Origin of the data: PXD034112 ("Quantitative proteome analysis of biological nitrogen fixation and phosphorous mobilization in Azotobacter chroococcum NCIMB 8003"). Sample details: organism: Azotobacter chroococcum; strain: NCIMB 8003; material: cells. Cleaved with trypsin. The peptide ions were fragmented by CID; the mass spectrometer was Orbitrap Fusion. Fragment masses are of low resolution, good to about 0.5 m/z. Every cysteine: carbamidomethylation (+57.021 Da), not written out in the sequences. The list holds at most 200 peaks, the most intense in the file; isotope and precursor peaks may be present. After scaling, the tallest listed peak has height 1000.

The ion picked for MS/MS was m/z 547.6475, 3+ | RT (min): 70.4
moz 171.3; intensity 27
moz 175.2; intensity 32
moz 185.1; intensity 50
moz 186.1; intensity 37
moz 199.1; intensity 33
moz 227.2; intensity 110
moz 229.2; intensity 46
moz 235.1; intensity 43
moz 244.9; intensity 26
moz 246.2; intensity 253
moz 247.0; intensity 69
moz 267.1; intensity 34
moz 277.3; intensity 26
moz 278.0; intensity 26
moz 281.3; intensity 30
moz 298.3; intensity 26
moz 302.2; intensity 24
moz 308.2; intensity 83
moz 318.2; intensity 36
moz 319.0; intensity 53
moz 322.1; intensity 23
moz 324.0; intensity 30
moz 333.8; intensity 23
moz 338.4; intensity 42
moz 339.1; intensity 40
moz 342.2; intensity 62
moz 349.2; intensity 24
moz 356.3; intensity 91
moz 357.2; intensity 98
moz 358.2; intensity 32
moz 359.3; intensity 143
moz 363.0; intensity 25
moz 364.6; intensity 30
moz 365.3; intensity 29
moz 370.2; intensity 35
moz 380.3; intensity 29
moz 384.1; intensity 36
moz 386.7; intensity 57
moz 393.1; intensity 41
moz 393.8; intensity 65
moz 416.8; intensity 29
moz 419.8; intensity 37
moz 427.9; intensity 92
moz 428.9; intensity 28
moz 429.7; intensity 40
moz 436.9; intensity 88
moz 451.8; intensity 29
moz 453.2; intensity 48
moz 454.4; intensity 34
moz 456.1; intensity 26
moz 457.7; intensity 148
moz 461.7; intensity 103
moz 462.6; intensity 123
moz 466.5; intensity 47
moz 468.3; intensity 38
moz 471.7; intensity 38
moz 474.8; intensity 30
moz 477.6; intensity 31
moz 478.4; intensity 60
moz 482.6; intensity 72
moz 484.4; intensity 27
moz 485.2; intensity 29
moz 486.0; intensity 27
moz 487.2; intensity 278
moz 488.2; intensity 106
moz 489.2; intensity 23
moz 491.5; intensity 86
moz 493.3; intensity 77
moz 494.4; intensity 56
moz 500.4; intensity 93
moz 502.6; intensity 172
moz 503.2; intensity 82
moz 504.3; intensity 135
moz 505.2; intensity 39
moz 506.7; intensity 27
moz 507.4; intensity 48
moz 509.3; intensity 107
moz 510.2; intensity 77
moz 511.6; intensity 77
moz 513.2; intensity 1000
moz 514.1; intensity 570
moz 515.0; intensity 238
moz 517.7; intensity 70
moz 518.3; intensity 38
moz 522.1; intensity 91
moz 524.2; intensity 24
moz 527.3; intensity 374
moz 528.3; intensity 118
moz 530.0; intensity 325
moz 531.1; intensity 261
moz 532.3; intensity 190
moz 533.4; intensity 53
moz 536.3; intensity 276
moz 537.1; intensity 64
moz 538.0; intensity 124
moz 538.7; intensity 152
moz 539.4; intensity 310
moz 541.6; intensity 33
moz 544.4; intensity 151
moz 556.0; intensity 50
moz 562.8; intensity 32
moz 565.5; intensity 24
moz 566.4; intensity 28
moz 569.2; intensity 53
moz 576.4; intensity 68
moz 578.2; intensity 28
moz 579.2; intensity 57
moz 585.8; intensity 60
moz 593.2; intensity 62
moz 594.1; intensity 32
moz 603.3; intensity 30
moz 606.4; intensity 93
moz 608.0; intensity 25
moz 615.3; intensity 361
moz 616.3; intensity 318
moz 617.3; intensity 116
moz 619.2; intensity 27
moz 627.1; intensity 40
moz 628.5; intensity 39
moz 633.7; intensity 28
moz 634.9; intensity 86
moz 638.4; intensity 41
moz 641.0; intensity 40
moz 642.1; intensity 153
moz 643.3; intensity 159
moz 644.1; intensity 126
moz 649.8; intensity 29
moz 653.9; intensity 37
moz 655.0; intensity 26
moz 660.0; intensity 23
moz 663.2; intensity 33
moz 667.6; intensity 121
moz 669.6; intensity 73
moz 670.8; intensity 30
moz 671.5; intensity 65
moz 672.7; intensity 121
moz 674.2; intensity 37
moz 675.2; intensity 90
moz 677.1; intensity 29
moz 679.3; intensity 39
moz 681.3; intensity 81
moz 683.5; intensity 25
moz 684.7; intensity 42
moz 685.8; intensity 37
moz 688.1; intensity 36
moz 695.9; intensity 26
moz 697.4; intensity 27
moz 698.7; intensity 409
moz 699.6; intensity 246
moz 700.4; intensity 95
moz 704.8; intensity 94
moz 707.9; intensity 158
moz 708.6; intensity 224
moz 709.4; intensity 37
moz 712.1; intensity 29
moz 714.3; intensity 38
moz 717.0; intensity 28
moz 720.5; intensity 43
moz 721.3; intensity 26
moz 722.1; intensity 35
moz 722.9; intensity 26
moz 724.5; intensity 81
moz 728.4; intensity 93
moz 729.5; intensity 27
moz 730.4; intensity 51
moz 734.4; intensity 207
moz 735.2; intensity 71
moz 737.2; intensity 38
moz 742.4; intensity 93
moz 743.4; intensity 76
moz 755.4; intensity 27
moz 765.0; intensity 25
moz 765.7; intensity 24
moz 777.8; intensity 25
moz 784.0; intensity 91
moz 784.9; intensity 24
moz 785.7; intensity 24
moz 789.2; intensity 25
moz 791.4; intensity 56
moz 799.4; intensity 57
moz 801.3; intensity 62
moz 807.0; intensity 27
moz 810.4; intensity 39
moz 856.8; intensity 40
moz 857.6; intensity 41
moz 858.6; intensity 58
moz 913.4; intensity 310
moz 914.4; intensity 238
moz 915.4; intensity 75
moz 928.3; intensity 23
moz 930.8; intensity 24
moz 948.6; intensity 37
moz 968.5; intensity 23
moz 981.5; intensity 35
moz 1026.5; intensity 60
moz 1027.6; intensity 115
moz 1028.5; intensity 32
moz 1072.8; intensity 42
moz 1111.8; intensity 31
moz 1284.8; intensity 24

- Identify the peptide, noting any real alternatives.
  LLEPYPAELAGQLAR
Posterior probability: 0.99
Runners-up: nothing close

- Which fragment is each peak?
  y1 (175.2), b2 (227.2), y2 (246.2), y6²⁺ (308.2), b3 or y7-NH3²⁺ (356.3), y3 (359.3), b4 (453.2), y4 (487.2), y4 13C (488.2), y10²⁺ (513.2), y5 (544.4), y6 (615.3), b12²⁺ (642.1), y12²⁺ (643.3), b13²⁺ (698.7), y13²⁺ (707.9), y7 (728.4), y7 13C (729.5), b14²⁺ (734.4), b8 (913.4), b9 (1026.5)

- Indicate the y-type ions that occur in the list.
  y1, y2, y3, y4, y5, y6, y7, y10, y12 and y13.

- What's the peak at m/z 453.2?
  m/z 453.2: b4, the first 4 residues (LLEP), charge 1+.